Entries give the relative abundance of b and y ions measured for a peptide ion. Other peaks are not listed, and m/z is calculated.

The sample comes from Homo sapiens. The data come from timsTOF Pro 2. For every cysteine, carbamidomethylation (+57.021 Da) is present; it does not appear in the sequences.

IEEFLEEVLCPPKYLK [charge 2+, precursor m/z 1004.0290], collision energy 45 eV
* 243.134	701 [b2]
* 372.177	500 [b3]
* 519.245	637 [b4]
* 632.329	475 [b5]
* 648.408	612 [y5]
* 745.461	483 [y6]
* 905.491	572 [y7]
* 989.483	999 [b8]
* 1018.575	709 [y8]
* 1246.686	814 [y10]
* 1262.597	660 [b10]
* 1375.729	330 [y11]

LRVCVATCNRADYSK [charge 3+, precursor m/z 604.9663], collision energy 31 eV
* 234.145	202 [y2]
* 369.261	159 [b3]
* 370.190	95 [y6²⁺]
* 397.208	67 [y3]
* 512.235	117 [y4]
* 529.292	141 [b4]
* 593.269	141 [y10²⁺]
* 628.360	188 [b5]
* 642.804	164 [y11²⁺]
* 651.332	272 [b11²⁺]
* 699.397	131 [b6]
* 708.845	999 [b12²⁺]
* 722.819	129 [y12²⁺]
* 739.373	117 [y6]
* 772.353	244 [y13²⁺]
* 790.377	236 [b13²⁺]
* 800.445	164 [b7]
* 833.893	365 [b14²⁺]
* 853.416	155 [y7]
* 960.475	168 [b8]
* 1013.447	113 [y8]
* 1114.495	129 [y9]

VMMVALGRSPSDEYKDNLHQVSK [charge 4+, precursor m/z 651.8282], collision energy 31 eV
* 231.116	999 [b2]
* 333.213	353 [y3]
* 362.157	759 [b3]
* 461.225	592 [b4]
* 461.272	588 [y4]
* 532.262	50 [b5]
* 565.296	434 [b11²⁺]
* 598.331	448 [y5]
* 616.325	398 [y10²⁺]
* 645.346	416 [b6]
* 825.458	484 [y7]
* 873.918	579 [y15²⁺]
* 890.424	212 [b16²⁺]
* 940.485	203 [y8]
* 980.480	448 [y17²⁺]
* 1037.022	570 [y18²⁺]
* 1068.580	330 [y9]
* 1072.540	339 [y19²⁺]

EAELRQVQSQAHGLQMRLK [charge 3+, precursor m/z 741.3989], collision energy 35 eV
* 413.725	897 [b7²⁺]
* 443.214	608 [b4]
* 491.784	839 [y8²⁺]
* 599.315	563 [b5]
* 675.397	807 [y5]
* 689.347	698 [b12²⁺]
* 717.858	199 [b13²⁺]
* 727.373	474 [b6]
* 774.400	871 [b14²⁺]
* 788.481	749 [y6]
* 812.441	563 [y14²⁺]
* 845.503	346 [y7]
* 890.492	999 [y15²⁺]
* 903.949	58 [b16²⁺]
* 947.034	570 [y16²⁺]
* 982.561	346 [y8]
* 1041.532	461 [b9]
* 1053.599	378 [y9]
* 1169.591	64 [b10]
* 1240.628	269 [b11]
* 1377.687	359 [b12]

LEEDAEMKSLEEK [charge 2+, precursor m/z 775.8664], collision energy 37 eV
* 276.155	999 [y2]
* 487.203	845 [b4]
* 518.282	650 [y4]
* 558.241	691 [b5]
* 605.314	463 [y5]
* 687.283	436 [b6]
* 733.409	603 [y6]
* 818.324	375 [b7]
* 864.450	670 [y7]
* 993.492	322 [y8]
* 1033.451	543 [b9]
* 1064.529	261 [y9]
* 1179.556	416 [y10]
* 1275.577	409 [b11]
* 1308.599	309 [y11]
* 1404.620	442 [b12]
* 1437.641	436 [y12]

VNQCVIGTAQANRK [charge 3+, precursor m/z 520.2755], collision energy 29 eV
* 303.214	382 [y2]
* 417.257	185 [y3]
* 423.233	472 [y8²⁺]
* 479.775	752 [y9²⁺]
* 488.294	738 [y4]
* 502.208	297 [b4]
* 529.309	490 [y10²⁺]
* 601.276	315 [b5]
* 609.325	999 [y11²⁺]
* 616.353	544 [y5]
* 673.354	774 [y12²⁺]
* 687.390	243 [y6]
* 730.375	760 [y13²⁺]
* 771.382	95 [b7]
* 788.437	419 [y7]
* 845.459	310 [y8]
* 872.429	252 [b8]
* 958.543	603 [y9]
* 1057.611	414 [y10]
* 1217.642	45 [y11]

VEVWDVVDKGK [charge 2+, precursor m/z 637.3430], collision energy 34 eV
* 328.187	999 [b3]
* 447.256	887 [y4]
* 546.325	67 [y5]
* 629.293	432 [b5]
* 728.361	544 [b6]
* 760.420	276 [y7]
* 946.499	932 [y8]

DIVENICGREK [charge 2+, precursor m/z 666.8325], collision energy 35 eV
* 229.118	999 [b2]
* 328.187	561 [b3]
* 457.229	472 [b4]
* 489.278	452 [y4]
* 571.272	397 [b5]
* 649.309	294 [y5]
* 684.356	493 [b6]
* 762.393	513 [y6]
* 876.436	568 [y7]
* 1005.478	671 [y8]
* 1104.547	575 [y9]